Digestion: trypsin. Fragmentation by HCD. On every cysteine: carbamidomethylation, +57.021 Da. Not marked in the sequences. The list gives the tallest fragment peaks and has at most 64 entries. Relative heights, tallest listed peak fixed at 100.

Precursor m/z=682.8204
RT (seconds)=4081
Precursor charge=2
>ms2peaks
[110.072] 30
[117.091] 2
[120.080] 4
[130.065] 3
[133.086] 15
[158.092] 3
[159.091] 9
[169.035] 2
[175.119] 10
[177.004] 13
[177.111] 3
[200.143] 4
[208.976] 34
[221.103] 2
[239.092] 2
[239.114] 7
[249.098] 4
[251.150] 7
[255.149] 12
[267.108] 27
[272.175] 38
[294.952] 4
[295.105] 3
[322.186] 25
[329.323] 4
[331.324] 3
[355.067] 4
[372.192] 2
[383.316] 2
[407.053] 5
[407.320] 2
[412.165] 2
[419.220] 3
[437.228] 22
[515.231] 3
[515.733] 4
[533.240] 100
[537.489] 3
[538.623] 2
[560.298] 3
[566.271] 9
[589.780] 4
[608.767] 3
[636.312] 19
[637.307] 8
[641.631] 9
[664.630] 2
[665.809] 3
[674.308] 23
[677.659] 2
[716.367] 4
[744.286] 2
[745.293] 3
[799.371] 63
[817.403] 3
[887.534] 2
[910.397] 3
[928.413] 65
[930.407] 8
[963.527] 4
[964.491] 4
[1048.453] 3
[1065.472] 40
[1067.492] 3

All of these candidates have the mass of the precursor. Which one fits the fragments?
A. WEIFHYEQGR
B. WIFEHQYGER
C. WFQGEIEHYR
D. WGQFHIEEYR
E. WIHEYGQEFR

Selected: E, WIHEYGQEFR. b and y ion matches: 2 for A, 4 for B, 2 for C, 2 for D and 10 for E.

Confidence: secure, 99%
Identified fragments:
| m/z | ion |
|---|---|
| 533.240 | y8 2+ |
| 928.413 | y7 |
| 799.371 | y6 |
| 1065.472 | y8 |
| 272.175 | a2 |
| 110.072 | immonium H |
| 267.108 | int(HE) |
| 322.186 | y2 |
| 674.308 | p-NH3 2+ |
| 437.228 | b3 |
| 636.312 | y5 |
| 175.119 | y1 |
| 159.091 | immonium W |
| 566.271 | b4 |
| 251.150 | int(IH) |
| 239.114 | int(HE-CO) |
| 589.780 | y9 2+ |
| 120.080 | immonium F |
| 249.098 | int(HE-H2O) |
| 910.397 | y7-H2O |
| 158.092 | y1-NH3 |
| 1048.453 | y8-NH3 |
| 419.220 | b3-H2O |